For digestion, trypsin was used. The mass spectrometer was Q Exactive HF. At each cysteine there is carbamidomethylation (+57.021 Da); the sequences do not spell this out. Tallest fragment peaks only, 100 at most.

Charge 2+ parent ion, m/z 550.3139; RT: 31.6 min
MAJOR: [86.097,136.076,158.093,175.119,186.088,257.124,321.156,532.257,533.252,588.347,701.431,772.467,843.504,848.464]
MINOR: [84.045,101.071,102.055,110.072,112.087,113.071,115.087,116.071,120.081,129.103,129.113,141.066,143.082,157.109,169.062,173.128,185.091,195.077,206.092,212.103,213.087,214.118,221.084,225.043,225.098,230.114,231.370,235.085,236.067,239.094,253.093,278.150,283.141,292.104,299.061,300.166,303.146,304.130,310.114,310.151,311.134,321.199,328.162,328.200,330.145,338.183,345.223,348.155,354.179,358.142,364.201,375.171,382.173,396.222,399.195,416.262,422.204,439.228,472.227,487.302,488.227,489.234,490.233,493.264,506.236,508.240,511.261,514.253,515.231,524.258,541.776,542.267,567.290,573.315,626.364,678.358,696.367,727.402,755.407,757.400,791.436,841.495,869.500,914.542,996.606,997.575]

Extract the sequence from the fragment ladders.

Neutral mass 1098.613 Da (precursor m/z 550.3139, 2+).

y series from the C-terminal end, starting value H2O + H+ (19.018):
y1 175.119: +156.101 = R
y3 345.223: +170.104 = a mass that would fit A + V, or G + L/I
y4 416.262: +71.039 = A
y5 487.302: +71.040 = A
y6 588.347: +101.045 = T
y7 701.431: +113.084 = L/I
y8 772.467: +71.036 = A
y9 843.504: +71.037 = A
y10 914.542: +71.038 = A
Intact peptide (MH+) less the final y ion: 185.08 = a mass that would fit A + N, or G + Q

b ions in order from the N-terminus, measured from a proton (1.007):
b2 186.088: +185.081 = a mass that would fit A + N, or G + Q
b3 257.124: +71.036 = A
b4 328.162: +71.038 = A
b5 399.195: +71.033 = A
b? 755.407: +356.212 = an open gap
What is left from the last b ion to MH+ less water: 326.20 = an open gap

What the steps support is <gap 185.081>AAALTAA<gap 170.104>R; they leave the rest open. L is written for L/I.

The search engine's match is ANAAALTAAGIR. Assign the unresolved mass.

185.081 = AN (calculated 185.080)
170.104 = GI (calculated 170.106)
Total: 1098.615 Da calculated, 1098.613 Da from the precursor.

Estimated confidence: near certain, 99%
Ions assigned: 175.119 is y1 | 345.223 is y3 | 416.262 is y4 | 487.302 is y5 | 588.347 is y6 | 701.431 is y7 | 772.467 is y8 | 843.504 is y9 | 914.542 is y10 | 186.088 is b2 | 257.124 is b3 | 328.162 is b4 | 399.195 is b5 | 755.407 is b9 | 157.109 is y1-H2O | 328.200 is y3-NH3 | 169.062 is b2-NH3 | 310.151 is b4-H2O | 311.134 is b4-NH3 | 382.173 is b5-NH3 | 158.093 is a2 | 300.166 is a4 | 115.087 is int(AA-CO) | 143.082 is int(AA) | 214.118 is int(AAA) | 86.097 is immonium L/I | 112.087 is immonium R-NH3 | 129.113 is immonium R